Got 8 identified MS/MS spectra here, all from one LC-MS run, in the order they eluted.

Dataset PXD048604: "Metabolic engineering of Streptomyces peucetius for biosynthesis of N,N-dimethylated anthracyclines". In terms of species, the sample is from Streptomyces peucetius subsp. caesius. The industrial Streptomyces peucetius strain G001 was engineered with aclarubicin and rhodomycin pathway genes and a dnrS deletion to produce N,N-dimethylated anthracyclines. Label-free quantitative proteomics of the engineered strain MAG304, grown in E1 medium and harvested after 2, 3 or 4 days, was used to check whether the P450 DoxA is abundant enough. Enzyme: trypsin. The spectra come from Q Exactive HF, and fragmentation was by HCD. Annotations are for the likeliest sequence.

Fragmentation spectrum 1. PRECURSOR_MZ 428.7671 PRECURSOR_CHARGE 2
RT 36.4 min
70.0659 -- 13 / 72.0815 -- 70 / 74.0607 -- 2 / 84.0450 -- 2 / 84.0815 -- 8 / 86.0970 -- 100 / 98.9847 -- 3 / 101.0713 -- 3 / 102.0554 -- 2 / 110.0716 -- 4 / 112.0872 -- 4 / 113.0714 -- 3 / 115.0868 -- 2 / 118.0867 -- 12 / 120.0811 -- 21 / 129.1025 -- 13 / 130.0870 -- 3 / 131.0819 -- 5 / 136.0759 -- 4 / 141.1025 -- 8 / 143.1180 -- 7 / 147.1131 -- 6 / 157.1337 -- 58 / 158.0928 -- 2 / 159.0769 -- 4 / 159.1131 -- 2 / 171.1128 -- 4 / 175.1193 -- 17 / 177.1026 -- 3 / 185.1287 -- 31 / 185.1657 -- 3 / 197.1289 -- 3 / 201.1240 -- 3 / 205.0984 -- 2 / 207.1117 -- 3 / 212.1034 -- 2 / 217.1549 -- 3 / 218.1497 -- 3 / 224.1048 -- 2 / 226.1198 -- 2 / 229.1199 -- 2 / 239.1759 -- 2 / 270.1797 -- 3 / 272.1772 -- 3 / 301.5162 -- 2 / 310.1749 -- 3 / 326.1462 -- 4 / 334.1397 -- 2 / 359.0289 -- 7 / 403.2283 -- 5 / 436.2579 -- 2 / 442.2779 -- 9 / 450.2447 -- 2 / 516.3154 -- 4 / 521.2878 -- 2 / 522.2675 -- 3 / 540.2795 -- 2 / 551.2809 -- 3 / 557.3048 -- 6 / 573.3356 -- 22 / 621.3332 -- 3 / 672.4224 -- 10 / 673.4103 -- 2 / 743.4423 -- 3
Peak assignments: y(1) at 175.1193 | y(3) at 403.2283 | y(4) at 516.3154 | y(5) at 573.3356 | y(7) at 743.4423 | b(2) at 185.1287 | y(1)-NH3 at 158.0928 | a(2) at 157.1337 | int. AV-CO at 143.1180 | int. AV at 171.1128 | int. VE-CO at 201.1240 | int. VE at 229.1199 | int. VGL at 270.1797 | Imm-V at 72.0815 | Imm-E-H2O at 84.0450 | Imm-L/I at 86.0970 | Imm-E at 102.0554 | Imm-R-NH3 at 112.0872
Rank 1: LAVGLVER 99%
Mass error: +2.2 ppm
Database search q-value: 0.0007

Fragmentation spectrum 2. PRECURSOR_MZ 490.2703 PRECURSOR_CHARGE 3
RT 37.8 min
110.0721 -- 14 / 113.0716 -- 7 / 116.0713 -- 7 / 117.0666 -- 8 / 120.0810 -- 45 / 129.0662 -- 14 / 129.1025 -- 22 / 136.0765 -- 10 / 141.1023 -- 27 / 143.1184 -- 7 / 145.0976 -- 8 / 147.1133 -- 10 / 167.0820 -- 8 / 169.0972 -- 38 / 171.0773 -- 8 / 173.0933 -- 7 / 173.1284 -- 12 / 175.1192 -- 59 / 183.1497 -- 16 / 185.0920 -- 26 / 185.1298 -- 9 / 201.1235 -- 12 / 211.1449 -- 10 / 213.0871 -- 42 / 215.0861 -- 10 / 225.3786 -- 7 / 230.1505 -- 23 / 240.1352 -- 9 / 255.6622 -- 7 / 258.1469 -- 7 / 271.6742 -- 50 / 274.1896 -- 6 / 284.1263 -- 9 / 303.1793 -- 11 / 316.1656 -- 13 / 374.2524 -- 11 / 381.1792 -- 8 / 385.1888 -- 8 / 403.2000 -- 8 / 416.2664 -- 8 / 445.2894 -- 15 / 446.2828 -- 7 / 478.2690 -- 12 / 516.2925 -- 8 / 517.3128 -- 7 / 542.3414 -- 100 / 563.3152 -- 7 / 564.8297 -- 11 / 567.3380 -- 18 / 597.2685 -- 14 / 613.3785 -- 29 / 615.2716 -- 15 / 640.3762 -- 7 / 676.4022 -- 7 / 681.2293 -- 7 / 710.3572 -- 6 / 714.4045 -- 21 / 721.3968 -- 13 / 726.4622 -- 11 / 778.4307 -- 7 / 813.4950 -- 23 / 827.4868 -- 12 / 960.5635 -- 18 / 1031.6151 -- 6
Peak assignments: y(1) at 175.1192 | y(3) at 374.2524 | y(4) at 445.2894 | y(5) at 542.3414 | y(5)++ at 271.6742 | y(6) at 613.3785 | y(7) at 726.4622 | y(8) at 813.4950 | y(9) at 960.5635 | y(11)++ at 564.8297 | b(2) at 129.0662 | int. APA at 240.1352 | int. APD at 284.1263 | int. PAF at 316.1656 | int. APDP at 381.1792 | int. PAFS at 403.2000 | Imm-F at 120.0810
Rank 1: GAPDPAFSLAPAAKR 99%
Mass error: +3.8 ppm
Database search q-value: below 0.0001

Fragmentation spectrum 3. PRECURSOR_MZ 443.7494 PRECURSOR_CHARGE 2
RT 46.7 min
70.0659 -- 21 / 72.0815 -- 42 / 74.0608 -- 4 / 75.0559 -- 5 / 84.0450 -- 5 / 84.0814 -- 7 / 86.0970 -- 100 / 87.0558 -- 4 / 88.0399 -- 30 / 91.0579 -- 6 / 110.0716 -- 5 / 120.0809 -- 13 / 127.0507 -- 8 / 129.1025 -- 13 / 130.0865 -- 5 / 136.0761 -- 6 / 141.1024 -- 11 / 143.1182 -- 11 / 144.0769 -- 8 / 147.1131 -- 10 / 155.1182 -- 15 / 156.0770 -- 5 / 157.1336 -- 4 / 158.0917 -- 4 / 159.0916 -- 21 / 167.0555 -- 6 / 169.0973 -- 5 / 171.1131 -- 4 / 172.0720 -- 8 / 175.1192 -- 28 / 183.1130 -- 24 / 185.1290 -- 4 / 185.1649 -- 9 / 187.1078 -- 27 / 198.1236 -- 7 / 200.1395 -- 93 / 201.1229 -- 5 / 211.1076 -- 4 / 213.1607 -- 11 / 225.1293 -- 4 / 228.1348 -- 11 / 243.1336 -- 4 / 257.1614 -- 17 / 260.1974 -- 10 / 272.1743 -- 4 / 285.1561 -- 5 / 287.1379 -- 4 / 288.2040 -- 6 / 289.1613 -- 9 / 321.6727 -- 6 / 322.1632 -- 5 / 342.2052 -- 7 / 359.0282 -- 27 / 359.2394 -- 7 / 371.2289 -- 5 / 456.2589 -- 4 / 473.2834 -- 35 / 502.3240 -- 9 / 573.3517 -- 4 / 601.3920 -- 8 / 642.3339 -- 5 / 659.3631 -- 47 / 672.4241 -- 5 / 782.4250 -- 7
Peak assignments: y(1) at 175.1192 | y(2) at 288.2040 | y(3) at 359.2394 | y(4) at 473.2834 | y(5) at 659.3631 | b(2) at 228.1348 | y(1)-NH3 at 158.0917 | y(4)-NH3 at 456.2589 | y(5)-NH3 at 642.3339 | y(5)-NH3++ at 321.6727 | b(2)-NH3 at 211.1076 | a(1) at 87.0558 | a(2) at 200.1395 | int. AL-CO at 157.1336 | int. AL at 185.1290 | Imm-L/I at 86.0970 | Imm-W at 159.0916
Rank 1: NLWNALR 99%
Mass error: +2.4 ppm
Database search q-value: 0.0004

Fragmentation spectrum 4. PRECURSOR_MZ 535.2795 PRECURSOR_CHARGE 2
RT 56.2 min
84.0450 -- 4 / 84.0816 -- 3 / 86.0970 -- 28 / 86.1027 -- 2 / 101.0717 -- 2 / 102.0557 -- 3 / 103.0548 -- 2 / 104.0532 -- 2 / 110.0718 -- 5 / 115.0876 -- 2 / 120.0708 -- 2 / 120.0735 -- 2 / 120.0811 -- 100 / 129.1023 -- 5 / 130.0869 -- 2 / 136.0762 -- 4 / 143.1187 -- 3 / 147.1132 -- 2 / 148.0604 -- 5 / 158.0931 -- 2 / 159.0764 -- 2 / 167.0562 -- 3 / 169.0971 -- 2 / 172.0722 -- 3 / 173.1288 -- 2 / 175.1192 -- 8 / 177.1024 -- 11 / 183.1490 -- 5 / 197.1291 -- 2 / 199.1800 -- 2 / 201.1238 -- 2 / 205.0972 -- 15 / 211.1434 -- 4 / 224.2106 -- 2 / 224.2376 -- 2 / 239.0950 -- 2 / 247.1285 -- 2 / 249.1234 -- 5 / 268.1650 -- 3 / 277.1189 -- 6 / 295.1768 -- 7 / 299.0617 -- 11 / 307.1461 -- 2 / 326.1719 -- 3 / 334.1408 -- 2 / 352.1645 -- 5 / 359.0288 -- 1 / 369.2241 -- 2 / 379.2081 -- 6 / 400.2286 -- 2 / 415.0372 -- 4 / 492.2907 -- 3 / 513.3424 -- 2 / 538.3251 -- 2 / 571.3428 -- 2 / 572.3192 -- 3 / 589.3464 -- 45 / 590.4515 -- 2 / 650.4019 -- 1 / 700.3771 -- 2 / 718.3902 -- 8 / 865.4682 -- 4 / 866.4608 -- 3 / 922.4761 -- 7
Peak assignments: y(1) at 175.1192 | y(3) at 379.2081 | y(4) at 492.2907 | y(5) at 589.3464 | y(5)++ at 295.1768 | y(6) at 718.3902 | y(7) at 865.4682 | y(8) at 922.4761 | b(2) at 205.0972 | b(3) at 352.1645 | y(1)-NH3 at 158.0931 | y(5)-NH3 at 572.3192 | y(6)-H2O at 700.3771 | a(2) at 177.1024 | int. PI-CO at 183.1490 | int. PI at 211.1434 | int. FE-CO at 249.1234 | int. PIG at 268.1650 | int. FE at 277.1189 | int. GFE at 334.1408 | Imm-E-H2O at 84.0450 | Imm-L/I at 86.0970 | Imm-E at 102.0557 | Imm-F at 120.0811
Rank 1: FGFEPIGFR 99%
Mass error: +4.8 ppm
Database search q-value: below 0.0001

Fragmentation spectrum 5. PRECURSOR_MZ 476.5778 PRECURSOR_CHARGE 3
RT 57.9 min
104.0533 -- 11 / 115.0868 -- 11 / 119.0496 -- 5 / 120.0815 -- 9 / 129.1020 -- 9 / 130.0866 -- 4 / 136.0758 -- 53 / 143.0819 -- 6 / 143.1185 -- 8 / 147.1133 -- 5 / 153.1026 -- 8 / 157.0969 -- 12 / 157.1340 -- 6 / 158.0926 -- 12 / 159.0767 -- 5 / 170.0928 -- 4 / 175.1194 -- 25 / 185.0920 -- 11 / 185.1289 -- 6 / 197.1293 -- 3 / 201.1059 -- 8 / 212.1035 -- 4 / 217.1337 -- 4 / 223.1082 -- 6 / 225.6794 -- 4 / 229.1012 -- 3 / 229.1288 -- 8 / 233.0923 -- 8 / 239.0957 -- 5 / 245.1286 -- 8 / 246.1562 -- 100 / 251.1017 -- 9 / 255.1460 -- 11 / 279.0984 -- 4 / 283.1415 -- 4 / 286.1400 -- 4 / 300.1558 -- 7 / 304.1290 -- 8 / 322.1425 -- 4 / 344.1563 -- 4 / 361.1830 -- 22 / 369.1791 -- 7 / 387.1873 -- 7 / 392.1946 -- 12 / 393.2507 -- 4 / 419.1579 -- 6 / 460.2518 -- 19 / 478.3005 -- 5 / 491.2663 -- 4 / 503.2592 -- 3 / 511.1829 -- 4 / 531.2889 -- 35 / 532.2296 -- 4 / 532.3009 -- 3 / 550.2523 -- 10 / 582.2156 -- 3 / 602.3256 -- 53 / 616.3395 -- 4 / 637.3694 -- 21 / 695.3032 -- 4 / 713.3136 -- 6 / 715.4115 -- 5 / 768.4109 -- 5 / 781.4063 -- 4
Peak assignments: y(1) at 175.1194 | y(2) at 246.1562 | y(3) at 361.1830 | y(4) at 460.2518 | y(5) at 531.2889 | y(6) at 602.3256 | y(7) at 715.4115 | b(2) at 251.1017 | b(3) at 322.1425 | b(5) at 550.2523 | b(6) at 713.3136 | y(1)-NH3 at 158.0926 | y(2)-NH3 at 229.1288 | y(3)-NH3 at 344.1563 | b(2)-H2O at 233.0923 | b(3)-H2O at 304.1290 | b(6)-H2O at 695.3032 | a(2) at 223.1082 | int. AA-CO at 115.0868 | int. AA at 143.0819 | int. AL-CO at 157.1340 | int. SA at 159.0767 | int. AL at 185.1289 | int. DY at 279.0984 | int. AVD at 286.1400 | int. ALD at 300.1558 | int. SALD at 387.1873 | Imm-Y at 136.0758
Rank 1: YSALDYLAAVDAR 99%
Mass error: +1.6 ppm
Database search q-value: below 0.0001

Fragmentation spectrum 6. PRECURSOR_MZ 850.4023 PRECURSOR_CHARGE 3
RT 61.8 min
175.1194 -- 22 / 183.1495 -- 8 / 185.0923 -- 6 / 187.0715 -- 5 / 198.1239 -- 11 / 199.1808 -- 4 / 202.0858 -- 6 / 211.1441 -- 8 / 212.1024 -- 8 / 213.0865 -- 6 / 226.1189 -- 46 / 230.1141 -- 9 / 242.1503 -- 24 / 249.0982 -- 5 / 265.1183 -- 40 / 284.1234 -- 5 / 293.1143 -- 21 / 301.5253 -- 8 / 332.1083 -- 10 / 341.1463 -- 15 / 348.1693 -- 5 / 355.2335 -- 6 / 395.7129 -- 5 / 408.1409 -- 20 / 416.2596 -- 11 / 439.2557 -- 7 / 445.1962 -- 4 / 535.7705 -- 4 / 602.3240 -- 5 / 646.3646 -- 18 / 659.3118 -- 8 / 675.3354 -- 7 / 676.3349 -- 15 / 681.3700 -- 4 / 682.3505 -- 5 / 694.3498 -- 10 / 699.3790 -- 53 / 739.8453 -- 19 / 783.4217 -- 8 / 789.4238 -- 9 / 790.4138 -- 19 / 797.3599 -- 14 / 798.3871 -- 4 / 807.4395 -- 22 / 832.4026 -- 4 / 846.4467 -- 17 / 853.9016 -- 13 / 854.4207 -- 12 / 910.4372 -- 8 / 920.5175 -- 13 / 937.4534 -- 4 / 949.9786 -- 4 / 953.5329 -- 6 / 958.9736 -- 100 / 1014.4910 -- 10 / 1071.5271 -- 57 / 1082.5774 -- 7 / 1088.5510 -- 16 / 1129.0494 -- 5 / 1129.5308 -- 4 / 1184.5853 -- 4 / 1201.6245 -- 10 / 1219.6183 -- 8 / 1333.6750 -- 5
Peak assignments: y(1) at 175.1194 | y(7) at 790.4138 | y(7)++ at 395.7129 | y(12)++ at 675.3354 | y(13)++ at 739.8453 | y(14)++ at 797.3599 | y(15)++ at 853.9016 | y(16)++ at 910.4372 | y(17)++ at 958.9736 | y(19)++ at 1071.5271 | y(20)++ at 1129.0494 | b(2) at 293.1143 | b(3) at 408.1409 | y(17)-H2O++ at 949.9786 | y(18)-NH3++ at 1014.4910 | a(2) at 265.1183 | int. PL-CO at 183.1495 | int. DP-CO at 185.0923 | int. PQ-CO at 198.1239 | int. PL at 211.1441 | int. ASA-H2O at 212.1024 | int. DP at 213.0865 | int. PQ at 226.1189 | int. ASA at 230.1141 | int. DPQ at 341.1463 | int. PLLD at 439.2557
Rank 1: YEDPQPLLDEIAEMDEASATRR 90%
Mass error: +3.9 ppm
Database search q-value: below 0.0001

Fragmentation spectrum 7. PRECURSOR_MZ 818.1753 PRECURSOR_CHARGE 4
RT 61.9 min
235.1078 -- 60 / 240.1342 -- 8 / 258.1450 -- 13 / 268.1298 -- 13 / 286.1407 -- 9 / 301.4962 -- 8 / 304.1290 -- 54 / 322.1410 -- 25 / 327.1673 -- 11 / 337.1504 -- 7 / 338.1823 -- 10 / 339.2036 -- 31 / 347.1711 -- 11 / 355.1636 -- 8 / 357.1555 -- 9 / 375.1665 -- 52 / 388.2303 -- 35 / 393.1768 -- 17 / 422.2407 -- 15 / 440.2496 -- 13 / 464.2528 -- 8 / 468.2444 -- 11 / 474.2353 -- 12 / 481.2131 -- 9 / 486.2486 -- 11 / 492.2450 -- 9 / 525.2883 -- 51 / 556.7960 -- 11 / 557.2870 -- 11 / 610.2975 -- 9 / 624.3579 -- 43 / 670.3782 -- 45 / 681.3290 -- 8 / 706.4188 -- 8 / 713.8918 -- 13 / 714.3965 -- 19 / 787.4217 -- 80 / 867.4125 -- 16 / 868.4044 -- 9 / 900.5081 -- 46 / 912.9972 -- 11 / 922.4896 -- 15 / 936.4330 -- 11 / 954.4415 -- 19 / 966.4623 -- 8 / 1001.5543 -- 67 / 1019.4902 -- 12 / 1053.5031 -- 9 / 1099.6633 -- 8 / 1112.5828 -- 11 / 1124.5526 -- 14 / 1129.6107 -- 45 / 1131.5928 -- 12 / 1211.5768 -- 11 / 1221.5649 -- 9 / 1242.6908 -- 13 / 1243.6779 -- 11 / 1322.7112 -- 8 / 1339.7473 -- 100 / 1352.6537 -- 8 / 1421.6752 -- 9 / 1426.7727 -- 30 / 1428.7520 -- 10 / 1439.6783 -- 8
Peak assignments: y(4) at 388.2303 | y(5) at 525.2883 | y(6) at 624.3579 | y(7) at 787.4217 | y(8) at 900.5081 | y(9) at 1001.5543 | y(10) at 1129.6107 | y(11) at 1242.6908 | y(12) at 1339.7473 | y(12)++ at 670.3782 | y(13) at 1426.7727 | y(13)++ at 713.8918 | y(17)++ at 912.9972 | b(2) at 235.1078 | b(3) at 322.1410 | b(4) at 393.1768 | b(5) at 492.2450 | y(10)-NH3 at 1112.5828 | y(10)-NH3++ at 556.7960 | y(12)-NH3 at 1322.7112 | b(3)-H2O at 304.1290 | b(4)-H2O at 375.1665 | b(5)-H2O at 474.2353 | a(5) at 464.2528 | int. SAV-H2O at 240.1342 | int. SAV at 258.1450 | int. SPT-H2O at 268.1298 | int. SPT at 286.1407 | int. PLQ at 339.2036 | int. PLQT at 440.2496 | y(13)++ isotope at 714.3965
Rank 1: SFSAVSITGNHAWSPTSLSPLQTLYVHGGVR 99%
Mass error: +2.8 ppm
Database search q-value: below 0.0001

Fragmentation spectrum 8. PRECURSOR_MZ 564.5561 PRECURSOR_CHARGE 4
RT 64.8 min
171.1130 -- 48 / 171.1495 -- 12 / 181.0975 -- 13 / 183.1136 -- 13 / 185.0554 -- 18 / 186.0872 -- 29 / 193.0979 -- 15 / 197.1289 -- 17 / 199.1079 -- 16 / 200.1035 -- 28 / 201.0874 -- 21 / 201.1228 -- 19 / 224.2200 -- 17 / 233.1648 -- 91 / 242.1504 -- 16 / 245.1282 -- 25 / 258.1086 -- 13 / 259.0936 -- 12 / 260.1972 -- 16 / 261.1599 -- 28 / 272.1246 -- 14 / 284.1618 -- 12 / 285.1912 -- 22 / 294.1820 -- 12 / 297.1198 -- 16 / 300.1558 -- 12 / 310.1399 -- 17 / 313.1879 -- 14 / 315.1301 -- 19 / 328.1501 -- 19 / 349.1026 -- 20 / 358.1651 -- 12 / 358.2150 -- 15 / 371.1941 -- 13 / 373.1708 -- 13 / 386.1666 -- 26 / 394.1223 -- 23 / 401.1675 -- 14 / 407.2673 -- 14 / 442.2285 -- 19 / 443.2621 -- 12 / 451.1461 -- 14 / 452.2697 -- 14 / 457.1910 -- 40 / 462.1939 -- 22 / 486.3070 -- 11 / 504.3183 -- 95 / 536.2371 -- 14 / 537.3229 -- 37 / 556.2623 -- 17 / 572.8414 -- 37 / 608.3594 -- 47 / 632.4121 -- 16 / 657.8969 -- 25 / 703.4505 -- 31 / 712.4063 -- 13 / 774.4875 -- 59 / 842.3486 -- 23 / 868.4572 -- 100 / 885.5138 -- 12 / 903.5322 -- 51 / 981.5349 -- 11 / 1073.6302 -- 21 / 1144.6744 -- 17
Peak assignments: y(2) at 260.1972 | y(3) at 407.2673 | y(4) at 504.3183 | y(5) at 632.4121 | y(6) at 703.4505 | y(7) at 774.4875 | y(8) at 903.5322 | y(8)++ at 452.2697 | y(10) at 1073.6302 | y(10)++ at 537.3229 | y(11) at 1144.6744 | y(11)++ at 572.8414 | y(12)++ at 608.3594 | y(13)++ at 657.8969 | b(3) at 186.0872 | b(4) at 315.1301 | b(5) at 386.1666 | b(9) at 842.3486 | y(4)-H2O at 486.3070 | y(8)-H2O at 885.5138 | y(8)-H2O++ at 443.2621 | b(4)-H2O at 297.1198 | int. VA at 171.1130 | int. PT-H2O at 181.0975 | int. PT at 199.1079 | int. AAG at 200.1035 | int. AE at 201.0874 | int. FI-CO at 233.1648 | int. VAA at 242.1504 | int. PF at 245.1282 | int. GAE at 258.1086 | int. EE at 259.0936 | int. FI at 261.1599 | int. AEA at 272.1246 | int. GLE at 300.1558 | int. PTE-H2O at 310.1399 | int. AAGL at 313.1879 | int. PTE at 328.1501 | int. PFI at 358.2150 | int. AGLE at 371.1941 | int. PTEE at 457.1910 | int. PTEEV at 556.2623
Rank 1: GGAEAPTEEVVAAGLEAAKPFIK 99%
Mass error: +4.8 ppm
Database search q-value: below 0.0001